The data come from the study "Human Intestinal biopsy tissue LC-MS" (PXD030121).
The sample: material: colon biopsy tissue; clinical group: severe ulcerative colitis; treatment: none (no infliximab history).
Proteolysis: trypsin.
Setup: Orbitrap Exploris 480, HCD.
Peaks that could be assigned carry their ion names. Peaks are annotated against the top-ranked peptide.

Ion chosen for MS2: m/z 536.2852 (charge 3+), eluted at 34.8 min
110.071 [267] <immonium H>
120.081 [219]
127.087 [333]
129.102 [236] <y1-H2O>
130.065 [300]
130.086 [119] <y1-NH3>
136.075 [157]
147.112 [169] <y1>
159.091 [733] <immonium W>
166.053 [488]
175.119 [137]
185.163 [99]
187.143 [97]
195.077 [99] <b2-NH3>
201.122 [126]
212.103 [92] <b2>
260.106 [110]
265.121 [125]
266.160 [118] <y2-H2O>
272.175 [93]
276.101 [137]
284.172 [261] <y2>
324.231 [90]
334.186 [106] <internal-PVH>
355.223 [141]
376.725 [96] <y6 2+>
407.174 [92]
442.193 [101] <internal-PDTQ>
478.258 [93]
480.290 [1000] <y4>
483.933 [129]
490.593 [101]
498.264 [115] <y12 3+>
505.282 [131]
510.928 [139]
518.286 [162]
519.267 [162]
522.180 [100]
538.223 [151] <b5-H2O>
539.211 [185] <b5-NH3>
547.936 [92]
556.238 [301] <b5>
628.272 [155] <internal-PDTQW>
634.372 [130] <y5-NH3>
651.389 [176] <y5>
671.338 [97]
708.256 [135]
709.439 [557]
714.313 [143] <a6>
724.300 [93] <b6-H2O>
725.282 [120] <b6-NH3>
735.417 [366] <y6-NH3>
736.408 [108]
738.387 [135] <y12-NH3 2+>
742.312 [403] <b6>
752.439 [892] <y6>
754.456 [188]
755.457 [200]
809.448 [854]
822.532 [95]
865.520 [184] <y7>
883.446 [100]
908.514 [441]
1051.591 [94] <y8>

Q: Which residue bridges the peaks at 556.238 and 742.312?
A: For a gap of 186.074, the match is tryptophan (W), with residue mass 186.079.

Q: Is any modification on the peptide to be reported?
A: Yes. Modification(s): carbamylation on K9.

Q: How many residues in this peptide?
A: 13 amino acid residues.

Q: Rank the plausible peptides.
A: {"NPDTQWITK[Carbamyl]PVHK": "fairly high, 90%"}